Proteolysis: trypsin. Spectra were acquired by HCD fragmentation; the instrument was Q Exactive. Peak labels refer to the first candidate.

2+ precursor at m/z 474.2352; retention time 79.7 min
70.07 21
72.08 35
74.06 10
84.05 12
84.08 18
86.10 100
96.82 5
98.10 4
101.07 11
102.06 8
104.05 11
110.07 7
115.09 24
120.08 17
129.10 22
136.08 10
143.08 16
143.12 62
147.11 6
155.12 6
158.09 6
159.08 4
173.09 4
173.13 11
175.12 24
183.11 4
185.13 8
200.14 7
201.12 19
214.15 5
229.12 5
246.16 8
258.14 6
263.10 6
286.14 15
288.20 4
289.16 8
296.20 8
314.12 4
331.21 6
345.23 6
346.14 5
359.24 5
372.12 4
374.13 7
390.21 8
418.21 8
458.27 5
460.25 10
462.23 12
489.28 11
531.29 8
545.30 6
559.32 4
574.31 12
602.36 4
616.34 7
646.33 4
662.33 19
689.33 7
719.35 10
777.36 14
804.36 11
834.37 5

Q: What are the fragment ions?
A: y1 +R (175.12), y2 +L (288.20), y3 +G (345.23), y4 +D (460.25), y5 +V (559.32), y6 +C[Carbamidomethyl] (719.35), y7 +D (834.37), b2 +ID (229.12), y1-17 (158.09), a2 (201.12), internal DGL (286.14), imm V (72.08), imm L/I (86.10)

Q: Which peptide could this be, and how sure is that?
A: IDC[Carbamidomethyl]VDGLR
ID confidence: high

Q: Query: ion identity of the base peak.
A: m/z 86.10 is identified as imm L/I, representing the immonium ion of leucine or isoleucine.

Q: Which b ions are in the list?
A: b2.

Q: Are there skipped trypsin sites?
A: No, none.